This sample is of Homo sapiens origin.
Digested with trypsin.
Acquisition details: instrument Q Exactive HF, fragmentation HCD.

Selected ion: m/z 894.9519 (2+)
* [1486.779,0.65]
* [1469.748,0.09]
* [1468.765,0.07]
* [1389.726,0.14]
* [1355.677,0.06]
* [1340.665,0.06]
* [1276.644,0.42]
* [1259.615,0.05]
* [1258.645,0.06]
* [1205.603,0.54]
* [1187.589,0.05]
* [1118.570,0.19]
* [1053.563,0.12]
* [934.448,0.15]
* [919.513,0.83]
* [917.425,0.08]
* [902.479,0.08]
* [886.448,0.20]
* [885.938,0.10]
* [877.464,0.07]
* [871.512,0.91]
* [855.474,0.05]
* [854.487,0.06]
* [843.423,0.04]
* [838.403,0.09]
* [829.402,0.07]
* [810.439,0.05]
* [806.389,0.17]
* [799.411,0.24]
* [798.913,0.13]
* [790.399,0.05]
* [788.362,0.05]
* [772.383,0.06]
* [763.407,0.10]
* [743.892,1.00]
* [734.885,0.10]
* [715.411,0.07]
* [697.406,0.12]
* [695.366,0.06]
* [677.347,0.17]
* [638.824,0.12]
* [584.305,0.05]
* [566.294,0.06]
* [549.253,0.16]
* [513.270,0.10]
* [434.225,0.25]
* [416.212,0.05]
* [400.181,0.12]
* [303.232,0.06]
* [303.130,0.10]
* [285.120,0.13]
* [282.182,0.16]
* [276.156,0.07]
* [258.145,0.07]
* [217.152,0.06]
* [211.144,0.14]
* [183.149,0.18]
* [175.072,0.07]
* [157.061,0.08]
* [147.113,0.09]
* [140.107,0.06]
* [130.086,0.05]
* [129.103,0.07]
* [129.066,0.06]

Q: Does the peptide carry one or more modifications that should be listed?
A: Yes. On the peptide: propionylation on K8.

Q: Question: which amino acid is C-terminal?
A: That is lysine (K).

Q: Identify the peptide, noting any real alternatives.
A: SSQPLASK(prop)QEKDGTEK
Reliability: 0.90

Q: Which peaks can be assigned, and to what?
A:
129.103 y1-H2O
130.086 y1-NH3
147.113 y1
157.061 b2-H2O
175.072 b2
183.149 internal-PL-CO
211.144 internal-PL
258.145 y2-H2O
276.156 y2
282.182 internal-PLA
285.120 b3-H2O
303.130 b3
400.181 b4
416.212 y4-H2O
434.225 y4
513.270 b5
549.253 y5
566.294 b6-H2O
584.305 b6
638.824 y11++
677.347 y6
695.366 y12++
734.885 y13-H2O++
743.892 y13++
798.913 y14-H2O++
799.411 y14-NH3++
806.389 y7
886.448 precursor-NH3++
917.425 y8-NH3
934.448 y8
1118.570 y9
1187.589 y10-H2O
1205.603 y10
1259.615 y11-NH3
1276.644 y11
1355.677 b12
1389.726 y12
1468.765 y13-H2O
1469.748 y13-NH3
1486.779 y13

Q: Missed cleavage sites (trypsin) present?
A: Yes; the enzyme missed 1, after K11.